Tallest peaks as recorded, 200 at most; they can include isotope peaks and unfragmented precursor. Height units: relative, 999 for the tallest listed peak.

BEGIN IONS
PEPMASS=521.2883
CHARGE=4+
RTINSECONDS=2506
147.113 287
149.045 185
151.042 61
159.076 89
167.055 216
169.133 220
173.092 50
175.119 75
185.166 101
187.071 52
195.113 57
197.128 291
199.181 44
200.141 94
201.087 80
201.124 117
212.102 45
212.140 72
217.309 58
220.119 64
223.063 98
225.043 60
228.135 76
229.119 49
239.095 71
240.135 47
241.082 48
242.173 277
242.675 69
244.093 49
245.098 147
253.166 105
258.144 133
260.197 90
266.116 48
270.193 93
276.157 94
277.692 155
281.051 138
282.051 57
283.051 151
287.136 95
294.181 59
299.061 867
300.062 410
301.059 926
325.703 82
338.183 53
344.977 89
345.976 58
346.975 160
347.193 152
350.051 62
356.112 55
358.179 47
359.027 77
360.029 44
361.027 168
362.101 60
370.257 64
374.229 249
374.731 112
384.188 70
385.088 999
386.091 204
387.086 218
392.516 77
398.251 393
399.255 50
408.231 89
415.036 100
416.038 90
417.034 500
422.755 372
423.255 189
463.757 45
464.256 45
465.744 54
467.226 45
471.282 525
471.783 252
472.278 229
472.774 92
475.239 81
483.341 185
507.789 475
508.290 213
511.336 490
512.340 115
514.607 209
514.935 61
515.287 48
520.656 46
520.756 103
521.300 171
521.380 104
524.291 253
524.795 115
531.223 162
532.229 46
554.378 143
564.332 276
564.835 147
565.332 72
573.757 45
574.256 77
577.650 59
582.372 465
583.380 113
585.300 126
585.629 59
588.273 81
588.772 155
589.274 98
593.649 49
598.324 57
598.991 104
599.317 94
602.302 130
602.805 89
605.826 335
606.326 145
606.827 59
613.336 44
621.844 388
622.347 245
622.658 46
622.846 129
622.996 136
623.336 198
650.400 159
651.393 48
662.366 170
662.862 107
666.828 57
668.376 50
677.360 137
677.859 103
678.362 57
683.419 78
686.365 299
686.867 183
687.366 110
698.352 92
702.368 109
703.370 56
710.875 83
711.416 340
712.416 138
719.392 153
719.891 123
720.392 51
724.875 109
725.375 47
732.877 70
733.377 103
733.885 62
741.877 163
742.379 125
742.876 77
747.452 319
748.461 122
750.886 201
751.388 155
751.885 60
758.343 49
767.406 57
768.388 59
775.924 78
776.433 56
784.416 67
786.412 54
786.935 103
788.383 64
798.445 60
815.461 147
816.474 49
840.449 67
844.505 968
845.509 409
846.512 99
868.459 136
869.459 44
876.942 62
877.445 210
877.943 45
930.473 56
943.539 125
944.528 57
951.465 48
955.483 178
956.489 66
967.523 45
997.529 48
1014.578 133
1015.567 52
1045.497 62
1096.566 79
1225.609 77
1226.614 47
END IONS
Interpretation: LRQLAEEDLAQQRALAEK
Probability correct: 99%
Competing matches: none close
PTMs: none | Molecular formula: C88H152N28O30 | Monoisotopic mass: 2081.1229 Da | Precursor error: +0.6 ppm | Observed mass: 2081.124 Da | Residues the ladder does not order: L1-R2, Q11-L15
Fragment annotation:
y1+: 147.113
b2-NH3+: 253.166
y2-H2O+: 258.144
b2+: 270.193
y2+: 276.157
y3+: 347.193
a3+: 370.257
b3+: 398.251
b3+ iso1: 399.255
y8-NH3++: 463.757
y8-NH3++ iso1: 464.256
a4+: 483.341
y9++: 507.789
y9++ iso1: 508.290
b4+: 511.336
b4+ iso1: 512.340
a5+: 554.378
y10++: 564.332
y10++ iso1: 564.835
y10++ iso2: 565.332
b5+: 582.372
b5+ iso1: 583.380
y11-NH3++: 613.336
y11++: 621.844
y11++ iso1: 622.347
y11++ iso2: 622.846
y12-H2O++: 677.360
y12-H2O++ iso1: 677.859
y12-H2O++ iso2: 678.362
a6+: 683.419
y12++: 686.365
y12++ iso1: 686.867
y12++ iso2: 687.366
b6+: 711.416
b6+ iso1: 712.416
y13-H2O++: 741.877
y13-H2O++ iso1: 742.379
y13-H2O++ iso2: 742.876
y13++: 750.886
y13++ iso1: 751.388
y13++ iso2: 751.885
b13-H2O++: 767.406
y14++: 786.412
y7-NH3+: 798.445
b7+: 840.449
y8+: 943.539
b8+: 955.483
b8+ iso1: 956.489
y9+: 1014.578

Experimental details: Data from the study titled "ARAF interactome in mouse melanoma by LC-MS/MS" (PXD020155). Species: Mus musculus. Sample conditions: strain: NRAS-mutated mouse melanoma cells; material: cultured melanoma cells; medium: HAM F-12 with 10% fetal bovine serum; extract: anti-ARAF immunoprecipitation, on-bead tryptic digest. The proteins were cleaved with trypsin. Fragmentation was carried out by HCD, with Q Exactive HF-X as the instrument.